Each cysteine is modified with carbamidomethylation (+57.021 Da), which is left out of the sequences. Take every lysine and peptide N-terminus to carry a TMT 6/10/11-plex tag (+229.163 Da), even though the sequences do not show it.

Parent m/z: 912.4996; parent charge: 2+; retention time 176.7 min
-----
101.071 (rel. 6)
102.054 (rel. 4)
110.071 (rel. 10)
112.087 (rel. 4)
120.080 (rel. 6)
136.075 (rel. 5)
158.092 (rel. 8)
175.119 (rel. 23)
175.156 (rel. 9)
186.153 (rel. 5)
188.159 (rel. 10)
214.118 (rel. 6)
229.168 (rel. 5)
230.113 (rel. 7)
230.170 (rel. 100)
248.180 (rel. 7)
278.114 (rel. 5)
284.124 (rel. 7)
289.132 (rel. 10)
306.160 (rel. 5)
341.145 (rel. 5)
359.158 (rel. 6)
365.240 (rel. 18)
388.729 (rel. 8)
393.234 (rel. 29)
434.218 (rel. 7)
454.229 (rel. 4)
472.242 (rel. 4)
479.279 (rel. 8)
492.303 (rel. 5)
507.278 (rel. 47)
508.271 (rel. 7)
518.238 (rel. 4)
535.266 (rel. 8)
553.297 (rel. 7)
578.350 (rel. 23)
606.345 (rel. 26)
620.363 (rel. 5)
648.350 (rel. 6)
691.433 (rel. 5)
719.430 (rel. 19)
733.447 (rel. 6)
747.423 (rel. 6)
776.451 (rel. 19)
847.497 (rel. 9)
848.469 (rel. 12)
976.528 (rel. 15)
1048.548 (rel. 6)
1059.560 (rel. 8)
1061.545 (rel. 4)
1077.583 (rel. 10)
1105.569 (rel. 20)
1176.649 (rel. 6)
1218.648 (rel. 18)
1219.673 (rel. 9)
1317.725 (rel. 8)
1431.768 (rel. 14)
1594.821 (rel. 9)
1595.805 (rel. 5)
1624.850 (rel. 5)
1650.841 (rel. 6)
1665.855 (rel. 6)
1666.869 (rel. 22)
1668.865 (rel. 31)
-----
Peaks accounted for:
175.119	y1 +R
306.160	y2 +M
434.218	y3 +Q
535.266	y4 +T
648.350	y5 +L
747.423	y6 +V
848.469	y7 +T
1048.548	y9 +AE
1105.569	y10 +G
1218.648	y11 +L
1317.725	y12 +V
1431.768	y13 +N
393.234	b1 +Y
507.278	b2 +N
606.345	b3 +V
719.430	b4 +L
776.451	b5 +G
847.497	b6 +A
976.528	b7 +E
1077.583	b8 +T
1176.649	b9 +V
158.092	y1-NH3
289.132	y2-NH3
518.238	y4-NH3
1059.560	b8-H2O
365.240	a1
479.279	a2
578.350	a3
691.433	a4
214.118	int. NV
230.113	int. TQ
359.158	int. GAET
101.071	imm. Q
102.054	imm. E
112.087	imm. R-NH3
136.075	imm. Y
230.170	tag ion
Likeliest peptide: YNVLGAETVLTQMR
Confidence: firm
Modified residues: only the fixed ones; Elemental formula: C77[13C]4H135N20[15N]O24S; Calculated mass: 1822.9814 Da; Matched intensity: 72%; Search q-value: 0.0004; Protein match: Heterogeneous nuclear ribonucleoprotein U-like protein 2 (Hnrnpul2, Q00PI9); Position in protein: 479-492

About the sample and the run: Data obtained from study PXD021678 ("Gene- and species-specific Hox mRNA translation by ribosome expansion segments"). The material is from Mus musculus. The sample: strain: C3H/10T1/2; material: cell lysate; extract: 4xS1m aptamer RNA pulldown, RNase A eluate. For digestion, trypsin was used. Precursors were fragmented using HCD; instrument: LTQ Orbitrap Elite.